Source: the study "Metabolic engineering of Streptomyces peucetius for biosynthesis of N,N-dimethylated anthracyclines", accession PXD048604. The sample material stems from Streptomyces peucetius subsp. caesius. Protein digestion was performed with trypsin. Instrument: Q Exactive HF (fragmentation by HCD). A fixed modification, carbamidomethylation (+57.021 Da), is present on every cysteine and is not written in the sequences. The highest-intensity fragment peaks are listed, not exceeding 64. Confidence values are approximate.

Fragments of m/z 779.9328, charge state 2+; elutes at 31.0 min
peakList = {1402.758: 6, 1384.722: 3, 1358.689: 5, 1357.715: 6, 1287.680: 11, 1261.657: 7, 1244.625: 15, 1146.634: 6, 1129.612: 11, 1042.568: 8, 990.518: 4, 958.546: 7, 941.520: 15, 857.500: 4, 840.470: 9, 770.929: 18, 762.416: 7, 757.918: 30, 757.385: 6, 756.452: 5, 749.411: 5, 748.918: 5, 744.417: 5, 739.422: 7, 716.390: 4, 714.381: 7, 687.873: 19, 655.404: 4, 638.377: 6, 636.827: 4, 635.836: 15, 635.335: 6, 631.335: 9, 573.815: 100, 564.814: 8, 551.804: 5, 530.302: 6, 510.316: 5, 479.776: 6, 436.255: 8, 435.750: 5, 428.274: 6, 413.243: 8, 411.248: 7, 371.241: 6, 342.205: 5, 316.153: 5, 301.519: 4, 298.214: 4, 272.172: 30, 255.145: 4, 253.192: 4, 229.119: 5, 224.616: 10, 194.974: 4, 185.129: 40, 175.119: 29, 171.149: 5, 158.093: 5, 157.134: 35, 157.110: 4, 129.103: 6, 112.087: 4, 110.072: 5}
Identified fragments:
175.119 → y1 +R
272.172 → y2 +P
428.274 → y3 +R
655.404 → y5 +QV
756.452 → y6 +T
857.500 → y7 +T
958.546 → y8 +T
479.776 → y8++
530.302 → y9++ +T
1146.634 → y10 +S
573.815 → y10++
1261.657 → y11 +D
631.335 → y11++
687.873 → y12++ +L
744.417 → y13++ +L
185.129 → b2 +AL
298.214 → b3 +L
413.243 → b4 +D
157.110 → y1-H2O
158.093 → y1-NH3
255.145 → y2-NH3
411.248 → y3-NH3
510.316 → y4-NH3
638.377 → y5-NH3
739.422 → y6-NH3
840.470 → y7-NH3
941.520 → y8-NH3
1042.568 → y9-NH3
1129.612 → y10-NH3
564.814 → y10-H2O++
1244.625 → y11-NH3
1357.715 → y12-NH3
635.836 → b12-NH3++
157.134 → a2
770.929 → p-H2O++
229.119 → int(LD)
316.153 → int(LDS)
342.205 → int(LLD)
112.087 → imm R-NH3
Top hit: ALLDSTTTTQVRPR [confident]
Modified residues: none
Precursor mass error: +2.3 ppm
Backbone bonds with an ion: 12 of 13
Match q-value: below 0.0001
Precursor neutral mass: 1557.851 Da
Order not shown by the fragments: Q10-V11